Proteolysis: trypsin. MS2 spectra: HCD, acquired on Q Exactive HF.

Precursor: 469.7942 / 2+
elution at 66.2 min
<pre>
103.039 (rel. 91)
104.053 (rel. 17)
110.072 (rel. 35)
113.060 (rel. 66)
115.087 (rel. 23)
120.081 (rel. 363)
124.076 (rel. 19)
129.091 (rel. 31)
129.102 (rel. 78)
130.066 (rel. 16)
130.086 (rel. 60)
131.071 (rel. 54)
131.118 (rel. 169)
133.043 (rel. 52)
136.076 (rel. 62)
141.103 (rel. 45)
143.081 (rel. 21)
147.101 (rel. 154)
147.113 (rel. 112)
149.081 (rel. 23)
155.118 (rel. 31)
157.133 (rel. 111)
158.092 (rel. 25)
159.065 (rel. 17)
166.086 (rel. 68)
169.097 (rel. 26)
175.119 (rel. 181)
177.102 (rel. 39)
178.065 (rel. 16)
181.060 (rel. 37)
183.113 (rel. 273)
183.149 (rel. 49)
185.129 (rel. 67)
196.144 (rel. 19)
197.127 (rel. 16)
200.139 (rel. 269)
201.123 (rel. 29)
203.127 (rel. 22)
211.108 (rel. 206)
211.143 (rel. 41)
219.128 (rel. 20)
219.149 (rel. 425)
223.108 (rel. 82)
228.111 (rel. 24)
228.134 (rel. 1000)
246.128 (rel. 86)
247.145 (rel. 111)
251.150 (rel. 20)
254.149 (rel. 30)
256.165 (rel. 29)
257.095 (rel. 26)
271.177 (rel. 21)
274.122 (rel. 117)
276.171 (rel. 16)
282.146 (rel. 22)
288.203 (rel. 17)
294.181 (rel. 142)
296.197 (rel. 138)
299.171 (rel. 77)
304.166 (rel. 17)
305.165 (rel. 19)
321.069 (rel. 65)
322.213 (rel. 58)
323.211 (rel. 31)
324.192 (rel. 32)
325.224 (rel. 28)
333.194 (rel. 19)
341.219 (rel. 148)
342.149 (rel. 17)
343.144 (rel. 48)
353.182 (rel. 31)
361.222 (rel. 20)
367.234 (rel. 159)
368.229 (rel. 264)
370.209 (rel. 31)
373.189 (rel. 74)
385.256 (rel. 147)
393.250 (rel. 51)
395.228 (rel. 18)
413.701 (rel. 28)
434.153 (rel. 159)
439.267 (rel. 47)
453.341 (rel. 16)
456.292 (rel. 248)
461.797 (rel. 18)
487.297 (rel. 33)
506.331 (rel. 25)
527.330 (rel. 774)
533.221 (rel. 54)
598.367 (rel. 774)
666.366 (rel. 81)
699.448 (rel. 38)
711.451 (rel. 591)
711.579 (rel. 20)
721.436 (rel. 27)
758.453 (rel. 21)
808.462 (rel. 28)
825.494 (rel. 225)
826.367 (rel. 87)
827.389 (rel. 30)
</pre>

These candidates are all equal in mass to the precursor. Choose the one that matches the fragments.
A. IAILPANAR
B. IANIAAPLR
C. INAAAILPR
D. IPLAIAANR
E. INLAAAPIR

Answer: E, INLAAAPIR. Count the b and y ions that match: 3 for A, 8 for B, 7 for C, 3 for D and 10 for E.

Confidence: high
Assigned peaks: {"int(AA-CO)": 115.087, "int(AP-CO)": 141.103, "int(AA)": 143.081, "int(LA-CO)": 157.133, "y1-NH3+": 158.092, "int(AP)": 169.097, "y1+": 175.119, "int(PI-CO)": 183.149, "int(LA)": 185.129, "a2+": 200.139, "b2-NH3+": 211.108, "int(PI)": 211.143, "b2+": 228.134, "int(LAA)": 256.165, "y2-NH3+": 271.177, "y2+": 288.203, "int(NLA)": 299.171, "b3-H2O+": 323.211, "b3-NH3+": 324.192, "b3+": 341.219, "y3-NH3+": 368.229, "int(NLAA)": 370.209, "y3+": 385.256, "b4-NH3+": 395.228, "y4-NH3+": 439.267, "y4+": 456.292, "y5+": 527.330, "y6+": 598.367, "y7+": 711.451, "y8-NH3+": 808.462, "y8+": 825.494}